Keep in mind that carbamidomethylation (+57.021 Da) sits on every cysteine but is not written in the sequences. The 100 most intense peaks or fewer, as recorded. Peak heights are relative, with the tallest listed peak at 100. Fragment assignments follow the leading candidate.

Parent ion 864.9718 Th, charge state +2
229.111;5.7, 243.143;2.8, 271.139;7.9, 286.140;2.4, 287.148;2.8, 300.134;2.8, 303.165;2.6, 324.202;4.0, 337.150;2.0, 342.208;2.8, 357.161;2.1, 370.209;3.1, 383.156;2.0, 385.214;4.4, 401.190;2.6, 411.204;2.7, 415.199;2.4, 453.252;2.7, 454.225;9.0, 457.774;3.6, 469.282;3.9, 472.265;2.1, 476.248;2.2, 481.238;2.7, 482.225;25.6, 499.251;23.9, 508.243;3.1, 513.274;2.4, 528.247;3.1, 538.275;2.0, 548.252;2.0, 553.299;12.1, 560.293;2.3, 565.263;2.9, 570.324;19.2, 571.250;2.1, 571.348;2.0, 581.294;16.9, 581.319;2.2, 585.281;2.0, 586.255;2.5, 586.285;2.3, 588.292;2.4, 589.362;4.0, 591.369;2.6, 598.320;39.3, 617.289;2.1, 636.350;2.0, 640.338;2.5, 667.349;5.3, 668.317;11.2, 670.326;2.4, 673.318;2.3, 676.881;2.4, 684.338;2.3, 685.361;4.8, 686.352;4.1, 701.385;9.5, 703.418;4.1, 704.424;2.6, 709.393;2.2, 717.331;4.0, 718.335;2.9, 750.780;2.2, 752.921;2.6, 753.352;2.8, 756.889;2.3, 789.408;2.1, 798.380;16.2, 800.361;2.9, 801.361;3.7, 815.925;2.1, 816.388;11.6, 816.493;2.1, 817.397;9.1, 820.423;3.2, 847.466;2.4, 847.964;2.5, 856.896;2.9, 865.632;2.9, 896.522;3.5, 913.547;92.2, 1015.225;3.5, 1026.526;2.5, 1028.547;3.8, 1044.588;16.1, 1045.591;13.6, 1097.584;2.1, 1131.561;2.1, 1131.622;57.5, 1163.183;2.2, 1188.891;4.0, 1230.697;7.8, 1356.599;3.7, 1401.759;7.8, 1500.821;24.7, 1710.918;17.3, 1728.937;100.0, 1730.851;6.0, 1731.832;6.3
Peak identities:
m/z 589.362: y5+
m/z 703.418: y6+ +N
m/z 816.493: y7+ +L
m/z 913.547: y8+ +P
m/z 1044.588: y9+ +M
m/z 1131.622: y10+ +S
m/z 1230.697: y11+ +V
m/z 1401.759: y13+ +GN
m/z 701.385: y13++
m/z 1500.821: y14+ +V
m/z 385.214: b4+
m/z 499.251: b5+ +N
m/z 598.320: b6+ +V
m/z 685.361: b7+ +S
m/z 816.388: b8+ +M
m/z 1026.526: b10+ +PL
m/z 571.348: y5-H2O+
m/z 896.522: y8-NH3+
m/z 481.238: b5-H2O+
m/z 482.225: b5-NH3+
m/z 581.294: b6-NH3+
m/z 667.349: b7-H2O+
m/z 668.317: b7-NH3+
m/z 798.380: b8-H2O+
m/z 570.324: a6+
m/z 1728.937: p+
m/z 271.139: VGN internal
m/z 286.140: EVG internal
m/z 370.209: VGNV internal
m/z 415.199: VSMP internal
m/z 704.424: y6+ iso1
m/z 817.397: b8+ iso1
m/z 1045.591: y9+ iso1
Possible identities:
  VEVGNVSMPLNSTLIR | 99%
Molecular formula: C74H129N21O24S
Mass error: +2.9 ppm
Intensity explained: 72%
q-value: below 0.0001
Protein: Protein involved in gliding motility SprA (SAMN05444388_101261, A0A1M5G5I4)
Position in protein: 220-235
Organism: Flavobacterium johnsoniae

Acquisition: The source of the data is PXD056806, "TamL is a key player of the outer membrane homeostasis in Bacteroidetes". Sample origin: Flavobacterium johnsoniae. Experimental condition: medium: CYE medium. Digestion protease: trypsin. The experiment used timsTOF Pro as its mass spectrometer.